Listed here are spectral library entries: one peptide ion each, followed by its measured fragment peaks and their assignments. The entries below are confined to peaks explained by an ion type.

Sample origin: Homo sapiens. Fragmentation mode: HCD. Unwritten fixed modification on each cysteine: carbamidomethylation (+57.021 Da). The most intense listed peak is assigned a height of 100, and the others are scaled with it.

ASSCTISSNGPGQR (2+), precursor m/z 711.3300
101.071 4 imm. Q
131.081 3 a2
133.043 10 imm. C(cam)
159.076 8 b2
175.118 17 y1
215.139 9 int TI
228.098 8 b3-H2O
248.069 7 int SC
262.086 4 int CT
331.106 3 int SCT-H2O
349.115 3 int SCT
388.123 4 b4-H2O
457.250 10 y4
514.274 22 y5
602.258 4 b6-H2O
628.317 14 y6
702.317 4 p-H2O^2
702.805 7 p-NH3^2
715.348 32 y7
784.362 3 y8-H2O
785.354 8 y8-NH3
802.379 100 y8
915.463 42 y9
1016.507 31 y10
1176.526 4 y11
Est. probability: 99%